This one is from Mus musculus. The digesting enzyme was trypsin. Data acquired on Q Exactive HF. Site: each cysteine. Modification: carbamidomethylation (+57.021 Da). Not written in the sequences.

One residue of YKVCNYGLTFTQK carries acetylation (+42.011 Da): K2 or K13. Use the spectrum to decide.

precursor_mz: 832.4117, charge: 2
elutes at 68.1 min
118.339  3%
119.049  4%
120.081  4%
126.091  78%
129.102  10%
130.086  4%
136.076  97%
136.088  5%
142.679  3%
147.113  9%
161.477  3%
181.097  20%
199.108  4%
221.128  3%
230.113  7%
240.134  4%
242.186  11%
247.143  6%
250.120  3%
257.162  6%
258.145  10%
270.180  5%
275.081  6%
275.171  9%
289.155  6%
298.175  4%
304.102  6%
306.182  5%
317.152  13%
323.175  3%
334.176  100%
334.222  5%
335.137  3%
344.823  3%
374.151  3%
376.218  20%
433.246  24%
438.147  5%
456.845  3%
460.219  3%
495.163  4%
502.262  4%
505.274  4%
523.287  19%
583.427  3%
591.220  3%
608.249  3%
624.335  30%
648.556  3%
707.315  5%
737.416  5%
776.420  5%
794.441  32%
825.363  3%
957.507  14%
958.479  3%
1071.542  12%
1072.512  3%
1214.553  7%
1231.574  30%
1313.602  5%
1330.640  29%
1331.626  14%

The evidence from b_2 at 334.176, y_7 at 794.441 and y_10 at 1231.574 fits K2 and not K13. YK[Acetyl]VCNYGLTFTQK, with K2 as the site.

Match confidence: very high, 99%
Labelled peaks: 120.081 [F immonium] | 126.091 [K(ac)-NH3 immonium] | 129.102 [y_1-H2O] | 130.086 [y_1-NH3] | 136.076 [Y immonium] | 147.113 [y_1] | 230.113 [TQ internal] | 242.186 [K[Acetyl]V-CO internal] | 257.162 [y_2-H2O] | 258.145 [y_2-NH3] | 270.180 [K[Acetyl]V internal] | 275.081 [CN internal] | 275.171 [y_2] | 306.182 [a_2] | 317.152 [b_2-NH3] | 334.176 [b_2] | 335.137 [NYG internal] | 374.151 [VCN internal] | 376.218 [y_3] | 433.246 [b_3] | 495.163 [CNYG internal] | 505.274 [y_4-H2O] | 523.287 [y_4] | 624.335 [y_5] | 707.315 [b_5] | 737.416 [y_6] | 776.420 [y_7-H2O] | 794.441 [y_7] | 957.507 [y_8] | 1071.542 [y_9] | 1214.553 [y_10-NH3] | 1231.574 [y_10] | 1313.602 [y_11-NH3] | 1330.640 [y_11]